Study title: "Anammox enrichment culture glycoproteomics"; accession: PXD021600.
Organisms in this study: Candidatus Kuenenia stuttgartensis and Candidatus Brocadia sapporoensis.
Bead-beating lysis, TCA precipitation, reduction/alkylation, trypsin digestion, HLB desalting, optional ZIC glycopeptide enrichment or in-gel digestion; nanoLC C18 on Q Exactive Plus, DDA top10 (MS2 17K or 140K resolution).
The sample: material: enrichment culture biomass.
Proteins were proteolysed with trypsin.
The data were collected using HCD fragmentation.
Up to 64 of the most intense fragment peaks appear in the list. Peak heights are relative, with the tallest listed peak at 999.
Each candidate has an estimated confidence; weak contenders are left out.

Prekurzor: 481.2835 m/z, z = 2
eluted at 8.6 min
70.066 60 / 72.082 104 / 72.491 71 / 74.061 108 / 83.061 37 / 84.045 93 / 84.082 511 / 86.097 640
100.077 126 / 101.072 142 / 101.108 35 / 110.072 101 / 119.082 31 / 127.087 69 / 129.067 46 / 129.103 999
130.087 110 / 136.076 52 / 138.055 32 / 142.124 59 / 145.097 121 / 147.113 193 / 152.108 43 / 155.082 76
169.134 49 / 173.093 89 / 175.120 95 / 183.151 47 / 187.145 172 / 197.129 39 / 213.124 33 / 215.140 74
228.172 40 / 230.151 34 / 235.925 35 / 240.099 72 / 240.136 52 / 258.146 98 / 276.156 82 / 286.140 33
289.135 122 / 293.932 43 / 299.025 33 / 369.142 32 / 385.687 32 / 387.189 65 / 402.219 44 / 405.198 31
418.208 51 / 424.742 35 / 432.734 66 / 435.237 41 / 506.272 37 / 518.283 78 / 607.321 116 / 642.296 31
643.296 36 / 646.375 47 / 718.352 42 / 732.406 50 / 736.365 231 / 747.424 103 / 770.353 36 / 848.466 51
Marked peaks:
m/z 147.113: y1+
m/z 276.156: y2+
m/z 405.198: y3+
m/z 518.283: y4+
m/z 646.375: y5+
m/z 747.424: y6+
m/z 848.466: y7+
m/z 424.742: y7++
m/z 215.140: b2+
m/z 129.103: y1-H2O+
m/z 130.087: y1-NH3+
m/z 258.146: y2-H2O+
m/z 387.189: y3-H2O+
m/z 197.129: b2-H2O+
m/z 187.145: a2+
m/z 74.061: T immonium
m/z 84.045: E-H2O immonium
m/z 84.082: K-NH3 immonium
m/z 86.097: L/I immonium
m/z 101.108: K immonium
Putative peptide: LTTKIEEK
Match probability: 99%
Mods: none; Elemental formula: C42H76N10O15; Theoretical neutral mass: 960.5492 Da; Error: +3.4 ppm; Share of listed intensity explained: 56%; Backbone bonds with an ion: 7 of 7; Order taken from the database: none